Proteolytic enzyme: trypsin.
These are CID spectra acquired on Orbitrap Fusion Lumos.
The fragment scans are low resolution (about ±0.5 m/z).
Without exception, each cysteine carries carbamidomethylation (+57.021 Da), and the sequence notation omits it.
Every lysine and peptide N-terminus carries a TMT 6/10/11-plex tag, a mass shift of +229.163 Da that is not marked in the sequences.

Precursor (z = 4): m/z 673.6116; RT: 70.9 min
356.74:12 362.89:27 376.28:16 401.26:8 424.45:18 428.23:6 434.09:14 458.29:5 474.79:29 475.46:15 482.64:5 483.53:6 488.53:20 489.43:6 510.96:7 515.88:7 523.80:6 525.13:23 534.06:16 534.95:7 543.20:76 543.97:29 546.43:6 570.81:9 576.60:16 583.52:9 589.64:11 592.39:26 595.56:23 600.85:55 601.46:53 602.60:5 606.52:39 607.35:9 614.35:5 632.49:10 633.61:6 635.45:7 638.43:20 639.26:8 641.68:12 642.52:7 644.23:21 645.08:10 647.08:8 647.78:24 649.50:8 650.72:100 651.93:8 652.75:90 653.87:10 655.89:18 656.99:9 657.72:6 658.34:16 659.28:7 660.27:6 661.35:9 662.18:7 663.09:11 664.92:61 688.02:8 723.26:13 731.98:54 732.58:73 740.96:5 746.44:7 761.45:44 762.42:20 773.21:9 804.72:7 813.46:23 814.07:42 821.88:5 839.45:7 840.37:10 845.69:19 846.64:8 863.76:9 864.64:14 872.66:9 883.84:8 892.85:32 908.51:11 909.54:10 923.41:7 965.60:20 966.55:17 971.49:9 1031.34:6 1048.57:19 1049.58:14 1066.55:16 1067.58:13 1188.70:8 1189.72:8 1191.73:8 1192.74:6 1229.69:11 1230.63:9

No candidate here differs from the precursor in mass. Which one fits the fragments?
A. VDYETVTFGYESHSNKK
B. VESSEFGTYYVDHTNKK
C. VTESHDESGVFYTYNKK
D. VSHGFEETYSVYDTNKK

It is B, VESSEFGTYYVDHTNKK. Matched b and y ions per candidate: 7 for A, 27 for B, 6 for C and 10 for D.

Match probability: 0.99
Ions assigned: y1 = 376.28 | y3(2+) = 424.45 | b2 = 458.29 | y8(3+) = 488.53 | b8(2+) = 534.06 | y11(3+) = 595.56 | y6(2+) = 600.85 | b9-18(2+) = 606.52 | b4-18 = 614.35 | b4 = 632.49 | y7(2+) = 650.72 | y8(2+) = 731.98 | b11(2+) = 746.44 | b5 = 761.45 | b5 iso1 = 762.42 | y9(2+) = 813.46 | b13(2+) = 872.66 | y11(2+) = 892.85 | b6 = 908.51 | b7 = 965.60 | b8 = 1066.55 | b8 iso1 = 1067.58 | b9 = 1229.69 | b9 iso1 = 1230.63